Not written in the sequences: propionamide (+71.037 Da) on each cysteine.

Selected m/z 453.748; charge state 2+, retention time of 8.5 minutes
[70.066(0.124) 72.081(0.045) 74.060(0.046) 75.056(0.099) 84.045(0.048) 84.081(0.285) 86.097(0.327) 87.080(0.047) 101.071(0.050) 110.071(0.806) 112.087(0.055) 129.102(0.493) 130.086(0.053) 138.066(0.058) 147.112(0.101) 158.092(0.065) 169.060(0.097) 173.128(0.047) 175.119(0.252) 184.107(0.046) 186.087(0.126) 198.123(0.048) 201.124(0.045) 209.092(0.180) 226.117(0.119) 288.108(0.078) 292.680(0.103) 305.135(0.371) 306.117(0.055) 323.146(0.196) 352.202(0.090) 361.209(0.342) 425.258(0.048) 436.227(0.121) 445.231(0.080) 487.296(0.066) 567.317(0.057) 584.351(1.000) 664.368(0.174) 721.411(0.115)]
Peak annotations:
175.12 → y1+ +R
487.30 → y4+ +AQL
584.35 → y5+ +P
292.68 → y5++
721.41 → y6+ +H
361.21 → y6++
186.09 → b2+ +GQ
323.15 → b3+ +H
169.06 → b2-NH3+
305.14 → b3-H2O+
306.12 → b3-NH3+
158.09 → a2+
445.23 → prec-NH3++
70.07 → immonium P
84.05 → immonium Q-NH3
86.10 → immonium L/I
101.07 → immonium Q
110.07 → immonium H
112.09 → immonium R-NH3
Proposed peptide: GQHPAQLR (secure, 98%)
PTMs: none; Molecular formula: C38H63N15O11; Calculated monoisotopic mass: 905.4831 Da; Explained intensity: 65%; Bond coverage: 4 of 7; Protein: Pyrroline-5-carboxylate reductase 3 (PYCR3, Q58D08); Location: 226-233; Taxon: Bos taurus; Measured neutral mass: 905.481 Da; Residues the ladder does not order: G1-Q2, A5-L7

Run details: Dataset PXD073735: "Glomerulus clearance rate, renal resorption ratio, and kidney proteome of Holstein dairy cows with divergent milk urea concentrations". The sample was sourced from Bos taurus. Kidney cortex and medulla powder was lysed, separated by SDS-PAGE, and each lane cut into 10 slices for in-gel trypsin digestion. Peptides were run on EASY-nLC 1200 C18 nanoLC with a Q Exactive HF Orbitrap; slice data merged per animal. Recorded for this sample: strain: German Holstein; material: kidney cortex and medulla; medium: total mixed ration, 15% crude protein. Digestion was done with trypsin. The peptides were measured on Q Exactive HF.